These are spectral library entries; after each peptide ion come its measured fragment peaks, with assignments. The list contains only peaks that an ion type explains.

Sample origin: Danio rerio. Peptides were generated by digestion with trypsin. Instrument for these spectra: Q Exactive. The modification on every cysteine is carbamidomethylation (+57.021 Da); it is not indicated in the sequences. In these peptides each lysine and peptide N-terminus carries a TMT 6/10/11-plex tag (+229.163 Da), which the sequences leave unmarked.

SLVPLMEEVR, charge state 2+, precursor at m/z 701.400
```
    peak 104.05 I=16 [M immonium]
    peak 175.12 I=77 [y1]
    peak 183.15 I=17 [internal PL-CO]
    peak 211.14 I=21 [internal PL]
    peak 230.17 I=100 [whole tag]
    peak 274.19 I=68 [y2]
    peak 317.20 I=66 [b1]
    peak 402.29 I=18 [a2]
    peak 430.29 I=90 [b2]
    peak 501.36 I=18 [a3]
    peak 529.36 I=97 [b3]
    peak 739.50 I=37 [b5]
    peak 873.45 I=53 [y7]
```
Certainty: 0.99

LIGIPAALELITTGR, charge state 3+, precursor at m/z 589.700
```
    peak 141.10 I=10 [internal PA-CO]
    peak 169.10 I=12 [internal PA]
    peak 175.12 I=11 [y1]
    peak 232.14 I=13 [y2]
    peak 343.25 I=17 [b1]
    peak 434.24 I=20 [y4]
    peak 513.36 I=100 [b3]
    peak 547.32 I=14 [y5]
    peak 598.45 I=32 [a4]
    peak 626.45 I=100 [b4]
    peak 660.40 I=14 [y6]
    peak 794.53 I=18 [b6]
    peak 865.56 I=13 [b7]
```
Certainty: 0.99

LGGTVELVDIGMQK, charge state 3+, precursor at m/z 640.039
```
    peak 102.06 I=26 [E immonium]
    peak 229.12 I=7 [internal VE]
    peak 230.17 I=57 [whole tag]
    peak 343.25 I=8 [b1]
    peak 376.28 I=69 [y1]
    peak 400.28 I=12 [b2]
    peak 457.30 I=8 [b3]
    peak 504.34 I=28 [y2]
    peak 558.35 I=30 [b4]
    peak 657.41 I=33 [b5]
    peak 692.40 I=41 [y4]
    peak 758.46 I=9 [a6]
    peak 786.46 I=100 [b6]
    peak 899.54 I=23 [b7]
    peak 920.52 I=9 [y6]
    peak 1113.63 I=13 [b9]
```
Certainty: 0.99